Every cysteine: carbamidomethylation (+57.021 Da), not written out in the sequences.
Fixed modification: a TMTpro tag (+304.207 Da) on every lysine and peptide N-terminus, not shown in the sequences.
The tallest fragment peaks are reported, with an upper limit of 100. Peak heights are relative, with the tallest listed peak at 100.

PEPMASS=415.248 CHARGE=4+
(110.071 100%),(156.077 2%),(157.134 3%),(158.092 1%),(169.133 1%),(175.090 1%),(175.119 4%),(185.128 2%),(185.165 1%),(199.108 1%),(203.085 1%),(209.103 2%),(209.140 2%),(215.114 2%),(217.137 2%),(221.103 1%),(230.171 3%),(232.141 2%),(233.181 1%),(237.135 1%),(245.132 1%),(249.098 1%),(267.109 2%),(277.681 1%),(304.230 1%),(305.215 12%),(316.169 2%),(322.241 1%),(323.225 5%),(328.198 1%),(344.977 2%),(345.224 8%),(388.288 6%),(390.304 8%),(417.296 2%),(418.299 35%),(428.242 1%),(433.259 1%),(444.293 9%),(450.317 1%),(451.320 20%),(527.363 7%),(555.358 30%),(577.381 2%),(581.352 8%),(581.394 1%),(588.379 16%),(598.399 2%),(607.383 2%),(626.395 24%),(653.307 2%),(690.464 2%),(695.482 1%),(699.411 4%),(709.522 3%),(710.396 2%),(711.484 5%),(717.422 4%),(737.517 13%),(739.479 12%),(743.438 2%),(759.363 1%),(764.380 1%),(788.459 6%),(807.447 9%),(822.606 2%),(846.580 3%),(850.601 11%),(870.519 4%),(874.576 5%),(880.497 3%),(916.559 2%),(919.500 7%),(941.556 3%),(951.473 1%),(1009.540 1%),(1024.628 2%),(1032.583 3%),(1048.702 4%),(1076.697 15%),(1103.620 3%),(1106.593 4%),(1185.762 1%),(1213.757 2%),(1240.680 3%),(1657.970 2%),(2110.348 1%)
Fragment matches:
- 110.071: imm(H)
- 157.134: int AI-CO
- 175.090: int MA-CO
- 185.128: int AI
- 203.085: int MA
- 209.103: int HA
- 217.137: int IM-CO
- 245.132: int IM
- 249.098: int EH-H2O
- 267.109: int EH
- 305.215: tag ion
- 316.169: int AIM
- 390.304: a1
- 418.299: b1
- 451.320: y1
- 527.363: a2
- 555.358: b2
- 588.379: y2
- 598.399: a3
- 626.395: b3
- 699.411: y3-H2O
- 711.484: a4
- 717.422: y3
- 739.479: b4
- 788.459: y4
- 870.519: b5
- 919.500: y5
- 941.556: b6
- 1032.583: y6
- 1103.620: y7
- 1240.680: y8
- 1657.970: p
Top hit: LHAIMAEHK
Match confidence: almost certain
Formula: C62[13C]14H126N16[15N]4O18S
Calculated monoisotopic mass: 1656.9631 Da
Intensity explained: 66%
Cleavages seen: 8 of 8
Measured neutral mass: 1656.963 Da
Stretches of unproven order: none
Looks chimeric with: KIPEHVLGR [z=4] - y1 175.119, y2 232.141, y3 345.224, y4 444.293, y5 581.352, y6 710.396, y7 807.447, b2 850.601, b4 1076.697, b5 1213.757

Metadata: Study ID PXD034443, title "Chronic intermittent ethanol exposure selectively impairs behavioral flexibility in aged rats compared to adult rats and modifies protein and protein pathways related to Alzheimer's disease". The sample material stems from Rattus norvegicus. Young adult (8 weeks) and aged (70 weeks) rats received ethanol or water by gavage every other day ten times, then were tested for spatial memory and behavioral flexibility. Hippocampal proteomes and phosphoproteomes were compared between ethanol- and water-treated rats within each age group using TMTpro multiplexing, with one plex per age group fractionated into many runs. Experimental condition: material: hippocampus; time: young adult (8 weeks old at start); tmt mix: ethanol gavage and water gavage rats; fraction: 13. The digest was prepared with trypsin. For these measurements the instrument was Q Exactive HF.